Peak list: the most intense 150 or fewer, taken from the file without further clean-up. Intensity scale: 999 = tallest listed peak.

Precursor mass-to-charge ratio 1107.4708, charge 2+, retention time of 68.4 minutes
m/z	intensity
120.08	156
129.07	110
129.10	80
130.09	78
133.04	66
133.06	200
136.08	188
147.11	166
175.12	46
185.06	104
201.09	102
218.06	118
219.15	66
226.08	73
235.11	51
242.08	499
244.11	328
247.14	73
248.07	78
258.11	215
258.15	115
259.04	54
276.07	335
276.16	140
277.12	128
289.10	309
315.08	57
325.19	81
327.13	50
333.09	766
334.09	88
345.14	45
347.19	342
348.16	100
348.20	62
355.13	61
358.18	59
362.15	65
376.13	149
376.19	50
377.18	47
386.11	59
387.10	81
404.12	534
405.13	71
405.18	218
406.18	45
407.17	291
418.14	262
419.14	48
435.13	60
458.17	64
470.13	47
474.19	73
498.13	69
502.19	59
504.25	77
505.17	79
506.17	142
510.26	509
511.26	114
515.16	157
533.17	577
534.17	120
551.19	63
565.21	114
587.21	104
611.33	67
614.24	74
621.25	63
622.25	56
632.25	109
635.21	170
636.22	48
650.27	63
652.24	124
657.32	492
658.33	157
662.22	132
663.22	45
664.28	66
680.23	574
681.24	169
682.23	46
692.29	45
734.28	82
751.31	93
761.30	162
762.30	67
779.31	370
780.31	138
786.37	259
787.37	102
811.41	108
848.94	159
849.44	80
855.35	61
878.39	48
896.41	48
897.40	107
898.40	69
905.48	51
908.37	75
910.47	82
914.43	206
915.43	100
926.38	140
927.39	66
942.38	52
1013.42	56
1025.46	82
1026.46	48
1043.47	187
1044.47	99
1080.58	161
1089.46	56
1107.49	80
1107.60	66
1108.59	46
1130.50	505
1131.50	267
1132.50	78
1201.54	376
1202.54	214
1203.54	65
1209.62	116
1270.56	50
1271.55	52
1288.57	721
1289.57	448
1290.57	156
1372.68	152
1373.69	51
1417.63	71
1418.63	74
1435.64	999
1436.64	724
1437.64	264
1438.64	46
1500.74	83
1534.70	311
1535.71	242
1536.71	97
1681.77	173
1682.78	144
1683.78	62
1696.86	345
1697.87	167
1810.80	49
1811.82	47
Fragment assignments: 147.11 is y1, 276.16 is y2, 347.19 is y3, 510.26 is y4, 657.32 is y5, 786.37 is y6, 914.43 is y7, 1043.47 is y8, 1130.50 is y9, 1201.54 is y10, 1288.57 is y11, 1435.64 is y12, 1534.70 is y13, 1681.77 is y14, 1810.80 is y15, 276.07 is b2, 333.09 is b3, 404.12 is b4, 533.17 is b5, 680.23 is b6, 779.31 is b7, 129.10 is y1-H2O, 130.09 is y1-NH3, 258.15 is y2-H2O, 896.41 is y7-H2O, 897.40 is y7-NH3, 1025.46 is y8-H2O, 1270.56 is y11-H2O, 1271.55 is y11-NH3, 1417.63 is y12-H2O, 315.08 is b3-H2O, 386.11 is b4-H2O, 515.16 is b5-H2O, 662.22 is b6-H2O, 248.07 is a2, 376.13 is a4, 505.17 is a5, 652.24 is a6, 751.31 is a7, 129.07 is int. GA, 201.09 is int. AE, 218.06 is int. C[Carbamidomethyl]G, 219.15 is int. FV-CO, 235.11 is int. FS, 247.14 is int. FV, 258.11 is int. EQ, 277.12 is int. EF, 289.10 is int. C[Carbamidomethyl]GA, 327.13 is int. SEQ-H2O, 345.14 is int. SEQ, 348.16 is int. AEF, 358.18 is int. EFV-H2O, 376.19 is int. EFV, 405.18 is int. QEF, 418.14 is int. C[Carbamidomethyl]GAE, 474.19 is int. SEQE, 120.08 is imm(F), 133.04 is imm(C(cam)), 136.08 is imm(Y), 334.09 is b3 isotope, 348.20 is y3 isotope, 405.13 is b4 isotope, 406.18 is int. QEF isotope, 419.14 is int. C[Carbamidomethyl]GAE isotope, 511.26 is y4 isotope, 534.17 is b5 isotope, 658.33 is y5 isotope, 663.22 is b6-H2O isotope, 681.24 is b6 isotope, 682.23 is b6 2nd isotope, 780.31 is b7 isotope, 787.37 is y6 isotope, 915.43 is y7 isotope, 1026.46 is y8-H2O isotope, 1044.47 is y8 isotope, 1131.50 is y9 isotope, 1132.50 is y9 2nd isotope, 1202.54 is y10 isotope, 1203.54 is y10 2nd isotope, 1289.57 is y11 isotope, 1290.57 is y11 2nd isotope, 1418.63 is y12-H2O isotope, 1436.64 is y12 isotope, 1437.64 is y12 2nd isotope, 1438.64 is y12 3rd isotope, 1535.71 is y13 isotope, 1536.71 is y13 2nd isotope, 1682.78 is y14 isotope, 1683.78 is y14 2nd isotope, 1811.82 is y15 isotope
ID: DC[Carbamidomethyl]GAEFVFSASEQEFYAEK (confidence 99%)
Modifications: carbamidomethylation on C2
Molecular formula: C98H136N22O35S
Theoretical neutral mass: 2212.9259 Da
Precursor error: +0.5 ppm
Bond coverage: 17 of 18

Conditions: The protein sample was treated with trypsin for digestion. The fragmentation method was HCD, and the measurements were made on Orbitrap Exploris 480.